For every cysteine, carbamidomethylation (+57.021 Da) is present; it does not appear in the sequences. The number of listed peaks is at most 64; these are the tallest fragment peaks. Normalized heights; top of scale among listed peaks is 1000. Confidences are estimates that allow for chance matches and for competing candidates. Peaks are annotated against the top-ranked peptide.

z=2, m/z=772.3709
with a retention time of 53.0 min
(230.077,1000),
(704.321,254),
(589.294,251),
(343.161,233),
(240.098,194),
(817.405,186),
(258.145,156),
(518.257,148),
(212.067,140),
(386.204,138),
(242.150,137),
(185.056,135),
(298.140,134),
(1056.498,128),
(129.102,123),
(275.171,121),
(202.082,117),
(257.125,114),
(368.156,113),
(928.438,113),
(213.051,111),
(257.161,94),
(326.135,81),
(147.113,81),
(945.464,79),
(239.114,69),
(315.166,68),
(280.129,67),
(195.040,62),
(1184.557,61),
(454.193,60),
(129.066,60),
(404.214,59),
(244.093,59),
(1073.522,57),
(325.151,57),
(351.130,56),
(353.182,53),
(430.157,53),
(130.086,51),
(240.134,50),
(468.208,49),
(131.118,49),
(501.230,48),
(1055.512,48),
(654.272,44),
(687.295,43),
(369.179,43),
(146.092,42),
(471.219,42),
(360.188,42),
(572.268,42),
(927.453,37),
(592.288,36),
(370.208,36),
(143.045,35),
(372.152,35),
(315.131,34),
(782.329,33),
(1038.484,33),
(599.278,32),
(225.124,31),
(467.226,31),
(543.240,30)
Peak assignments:
| m/z | ion |
|---|---|
| 147.113 | y1 +K |
| 275.171 | y2 +Q |
| 404.214 | y3 +E |
| 518.257 | y4 +N |
| 589.294 | y5 +A |
| 704.321 | y6 +D |
| 817.405 | y7 +L |
| 945.464 | y8 +Q |
| 1073.522 | y9 +Q |
| 230.077 | b2 +DN |
| 343.161 | b3 +L |
| 471.219 | b4 +Q |
| 599.278 | b5 +Q |
| 129.102 | y1-18 |
| 130.086 | y1-17 |
| 257.161 | y2-18 |
| 258.145 | y2-17 |
| 386.204 | y3-18 |
| 501.230 | y4-17 |
| 572.268 | y5-17 |
| 687.295 | y6-17 |
| 927.453 | y8-18 |
| 928.438 | y8-17 |
| 1055.512 | y9-18 |
| 1056.498 | y9-17 |
| 1184.557 | y10-17 |
| 592.288 | y10-18^2+ |
| 212.067 | b2-18 |
| 213.051 | b2-17 |
| 325.151 | b3-18 |
| 326.135 | b3-17 |
| 454.193 | b4-17 |
| 202.082 | a2 |
| 315.166 | a3 |
| 242.150 | LQ internal |
| 244.093 | NE internal |
| 257.125 | QQ internal |
| 315.131 | ANE internal |
| 370.208 | LQQ internal |
| 372.152 | NEQ internal |
| 430.157 | DANE internal |
Possible identities: {"DNLQQQLDANEQK": "99%"}
Mods: none
Monoisotopic mass: 1542.7274 Da
Bond coverage: 11 of 12
Precursor neutral mass: 1542.727 Da

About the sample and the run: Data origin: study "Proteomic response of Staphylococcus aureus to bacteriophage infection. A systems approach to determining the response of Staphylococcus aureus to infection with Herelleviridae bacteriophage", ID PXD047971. Material from Staphylococcus aureus was analysed. The sample: strain: SA191REV (sequence type 239); material: cells; medium: LB. Proteins were cut into peptides with trypsin. Mass spectrometer used: Q Exactive HF.